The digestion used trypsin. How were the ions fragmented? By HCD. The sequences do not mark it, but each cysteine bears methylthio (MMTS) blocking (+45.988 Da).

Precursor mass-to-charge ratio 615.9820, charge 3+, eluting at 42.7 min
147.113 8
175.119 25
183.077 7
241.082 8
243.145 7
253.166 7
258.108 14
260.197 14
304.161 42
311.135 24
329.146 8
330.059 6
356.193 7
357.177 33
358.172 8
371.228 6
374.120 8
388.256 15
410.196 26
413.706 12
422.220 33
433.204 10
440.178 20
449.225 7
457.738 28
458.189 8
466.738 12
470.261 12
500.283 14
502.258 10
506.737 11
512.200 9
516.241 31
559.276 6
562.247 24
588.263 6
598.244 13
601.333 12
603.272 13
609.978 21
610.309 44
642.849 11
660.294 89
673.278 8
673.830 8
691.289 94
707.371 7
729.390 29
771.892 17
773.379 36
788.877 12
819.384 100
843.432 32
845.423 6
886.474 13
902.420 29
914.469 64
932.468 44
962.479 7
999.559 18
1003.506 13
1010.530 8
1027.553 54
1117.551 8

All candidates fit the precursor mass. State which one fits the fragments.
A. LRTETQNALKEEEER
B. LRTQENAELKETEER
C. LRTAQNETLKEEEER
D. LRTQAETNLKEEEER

Select A (LRTETQNALKEEEER). Per candidate, the matched b and y ions number 26 for A, 6 for B, 16 for C and 16 for D.

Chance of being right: 0.99
Peak annotations: y1 +R (175.119); y2 +E (304.161); y3 +E (433.204); y4 +E (562.247); y5 +E (691.289); y6 +K (819.384); y6(2+) (410.196); y7 +L (932.468); y7(2+) (466.738); y8 +A (1003.506); y8(2+) (502.258); y9 +N (1117.551); y9(2+) (559.276); y11(2+) +TQ (673.830); y13(2+) +TE (788.877); b4 (500.283); b5 +T (601.333); b6 +Q (729.390); b7 +N (843.432); b7(2+) (422.220); b8 +A (914.469); b8(2+) (457.738); b9 +L (1027.553); b11(2+) +KE (642.849); b12(2+) +E (707.371); b13(2+) +E (771.892); y5-H2O (673.278); b2-NH3 (253.166); b6-H2O(2+) (356.193); b7-NH3(2+) (413.706); b8-NH3(2+) (449.225); b9-NH3 (1010.530); a8 (886.474); a9 (999.559); precursor-H2O(3+) (609.978); precursor-NH3(3+) (610.309); internal LKE (371.228)